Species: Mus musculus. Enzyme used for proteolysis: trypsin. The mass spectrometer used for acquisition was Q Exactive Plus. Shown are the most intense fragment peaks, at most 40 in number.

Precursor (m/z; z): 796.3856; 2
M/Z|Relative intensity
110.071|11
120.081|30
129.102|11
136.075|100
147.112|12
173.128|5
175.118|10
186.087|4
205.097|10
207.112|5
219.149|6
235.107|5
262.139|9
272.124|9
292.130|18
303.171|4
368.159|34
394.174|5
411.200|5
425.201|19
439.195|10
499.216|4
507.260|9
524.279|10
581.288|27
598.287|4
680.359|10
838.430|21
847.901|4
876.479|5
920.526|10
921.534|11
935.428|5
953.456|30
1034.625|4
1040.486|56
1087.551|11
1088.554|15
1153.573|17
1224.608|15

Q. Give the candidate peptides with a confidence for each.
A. FGYALSN[Deamidated]GTVGVYDK
Certainty: very strong

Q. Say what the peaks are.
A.
147.112 → y(1) +K
262.139 → y(2) +D
425.201 → y(3) +Y
581.288 → y(5) +GV
680.359 → y(6) +V
838.430 → y(8) +GT
953.456 → y(9) +N[Deamidated]
1040.486 → y(10) +S
1153.573 → y(11) +L
1224.608 → y(12) +A
205.097 → b(2) +FG
368.159 → b(3) +Y
439.195 → b(4) +A
129.102 → y(1)-H2O
411.200 → y(8)-NH3++
207.112 → internal YA-CO
235.107 → internal YA
292.130 → internal GYA
120.081 → immonium F
136.075 → immonium Y

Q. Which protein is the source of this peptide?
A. BBSome complex member BBS2 (Bbs2, Q9CWF6), residues 217 to 231.